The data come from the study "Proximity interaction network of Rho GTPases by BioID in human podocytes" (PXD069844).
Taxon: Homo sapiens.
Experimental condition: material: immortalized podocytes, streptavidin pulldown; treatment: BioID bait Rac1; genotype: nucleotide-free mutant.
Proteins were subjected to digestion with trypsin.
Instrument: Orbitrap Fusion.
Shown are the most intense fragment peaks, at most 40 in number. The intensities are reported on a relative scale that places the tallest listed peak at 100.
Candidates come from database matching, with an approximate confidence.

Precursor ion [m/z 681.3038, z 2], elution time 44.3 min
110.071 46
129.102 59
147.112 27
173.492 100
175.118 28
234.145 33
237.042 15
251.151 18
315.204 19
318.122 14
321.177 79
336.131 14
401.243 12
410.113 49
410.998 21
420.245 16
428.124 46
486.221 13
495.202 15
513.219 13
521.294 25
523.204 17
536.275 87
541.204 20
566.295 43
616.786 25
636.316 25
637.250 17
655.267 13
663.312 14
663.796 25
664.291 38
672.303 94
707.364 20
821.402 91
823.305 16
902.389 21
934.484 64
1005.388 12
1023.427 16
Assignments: {"110.071": "imm. H", "129.102": "y1-H2O", "147.112": "y1", "234.145": "y2", "251.151": "int HL", "321.177": "y3", "410.113": "b3-H2O", "420.245": "y4", "428.124": "b3", "521.294": "y5", "536.275": "y10++", "541.204": "b4", "616.786": "y11++", "636.316": "y6", "672.303": "precursor-H2O++", "707.364": "y7", "821.402": "y8", "823.305": "b7-H2O", "934.484": "y9", "1023.427": "b9-H2O"}
Top hit: EC(cm)HLNADTVSSK [high]
Formula: C54H88N16O23S | Theoretical neutral mass: 1360.5929 Da | Precursor error: +0.1 ppm | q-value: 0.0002 | From protein: AP-2 complex subunit beta (AP2B1, P63010) | Residues: 856-867 | Order taken from the database: none